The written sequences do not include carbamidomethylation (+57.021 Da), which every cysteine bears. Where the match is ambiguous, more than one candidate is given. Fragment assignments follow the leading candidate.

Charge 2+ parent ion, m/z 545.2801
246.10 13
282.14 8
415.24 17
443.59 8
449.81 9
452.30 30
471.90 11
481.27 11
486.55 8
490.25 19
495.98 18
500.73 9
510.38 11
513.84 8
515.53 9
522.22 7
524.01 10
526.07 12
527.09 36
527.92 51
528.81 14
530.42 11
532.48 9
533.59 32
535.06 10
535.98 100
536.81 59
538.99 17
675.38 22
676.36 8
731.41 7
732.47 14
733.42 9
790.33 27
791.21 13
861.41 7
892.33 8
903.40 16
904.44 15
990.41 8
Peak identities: {"282.14": "b3-H2O", "415.24": "b4", "452.30": "y8^2+", "490.25": "y4", "495.98": "y9^2+", "535.98": "parent-H2O^2+", "675.38": "y6", "676.36": "y6 iso1", "790.33": "y7", "791.21": "y7 iso1", "903.40": "y8", "990.41": "y9"}
Peptide call: VSLDGQSVER, probability 0.99
Precursor error: -0.5 ppm; Matched intensity: 40%; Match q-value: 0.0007; Neutral mass: 1088.546 Da; Residues whose order the peaks leave open: G5-Q6, S7-R10

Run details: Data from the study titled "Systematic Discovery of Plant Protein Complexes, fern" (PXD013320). Organism of origin: Ceratopteris richardii. Recorded for this sample: run type: fraction series; material: frond extract; extract: native extract, size exclusion chromatography. Proteolysis was carried out with trypsin. The peptides were measured on Orbitrap Fusion. Low-resolution MS/MS; allow 0.5 m/z on fragment masses.